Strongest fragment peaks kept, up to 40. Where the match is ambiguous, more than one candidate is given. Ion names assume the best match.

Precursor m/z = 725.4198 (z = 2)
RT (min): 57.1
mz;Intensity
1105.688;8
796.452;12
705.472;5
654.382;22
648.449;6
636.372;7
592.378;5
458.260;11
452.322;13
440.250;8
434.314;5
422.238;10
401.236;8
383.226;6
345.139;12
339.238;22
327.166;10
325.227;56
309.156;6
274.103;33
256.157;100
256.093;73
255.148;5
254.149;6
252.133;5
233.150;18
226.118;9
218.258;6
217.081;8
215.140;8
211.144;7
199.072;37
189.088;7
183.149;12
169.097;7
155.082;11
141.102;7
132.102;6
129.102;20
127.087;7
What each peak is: 256.09: b3-18; 199.07: b2-18; 274.10: b3; 339.24: int. PIK; 654.38: y7; 233.15: y2; 452.32: int. PIKI; 183.15: int. PI-28; 345.14: b4; 796.45: b8; 458.26: y5; 155.08: int. GP; 327.17: int. TGAP; 422.24: int. PVGPA; 226.12: int. GAP; 217.08: b2; 215.14: y2-18; 401.24: y4; 440.25: y5-18; 1105.69: y11; 189.09: a2; 169.10: int. AP; 211.14: int. PI; 636.37: y7-18; 141.10: int. AP-28; 127.09: int. GP-28; 383.23: y4-18; 254.15: int. PVG; 132.10: y1
Best hit: DTGAPIKIPVGPATL (very high)
Mods: none
Elemental formula: C66H112N16O20
Calculated monoisotopic mass: 1448.8239 Da
Cleavages seen: 8 of 14
Observed mass: 1448.825 Da
Order not fixed by the main ion series: D1-T2, P5-I8, P9-V10, P12-A13

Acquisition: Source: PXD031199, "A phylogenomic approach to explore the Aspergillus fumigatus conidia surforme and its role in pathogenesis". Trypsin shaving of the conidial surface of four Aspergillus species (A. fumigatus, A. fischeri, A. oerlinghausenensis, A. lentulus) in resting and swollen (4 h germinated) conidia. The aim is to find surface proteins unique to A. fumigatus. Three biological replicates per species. Sample conditions: material: conidial surface peptides (trypsin shaving); medium: potato dextrose agar. Protease used: trypsin. Acquisition instrument: Q Exactive HF.